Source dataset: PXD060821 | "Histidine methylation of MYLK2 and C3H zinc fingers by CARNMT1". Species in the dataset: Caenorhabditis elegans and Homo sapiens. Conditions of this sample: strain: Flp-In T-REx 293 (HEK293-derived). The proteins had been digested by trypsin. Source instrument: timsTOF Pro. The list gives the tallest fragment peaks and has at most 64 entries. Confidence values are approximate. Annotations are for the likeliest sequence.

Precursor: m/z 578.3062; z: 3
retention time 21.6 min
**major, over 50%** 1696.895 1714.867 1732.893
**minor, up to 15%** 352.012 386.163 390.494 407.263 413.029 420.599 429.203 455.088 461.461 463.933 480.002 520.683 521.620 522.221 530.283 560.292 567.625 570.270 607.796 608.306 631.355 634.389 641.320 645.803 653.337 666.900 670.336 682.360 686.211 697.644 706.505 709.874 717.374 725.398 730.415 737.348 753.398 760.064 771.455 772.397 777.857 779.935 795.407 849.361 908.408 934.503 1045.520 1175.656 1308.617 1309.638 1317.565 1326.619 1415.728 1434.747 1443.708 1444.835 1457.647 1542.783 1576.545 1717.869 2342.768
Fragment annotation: 407.263 (y3 +FLK); 634.389 (y5 +LN); 771.455 (y6 +H); 934.503 (y7 +Y); 1175.656 (y9 +IQ); 717.374 (y11(2+) +EE); 429.203 (b3 +(ac)-EKE); 1326.619 (b10); 737.348 (b11(2+) +F); 1415.728 (y11-H2O); 1308.617 (b10-H2O)
Ranked matches:
#1 (ac)-EKEEIQYHLNFLK (35%)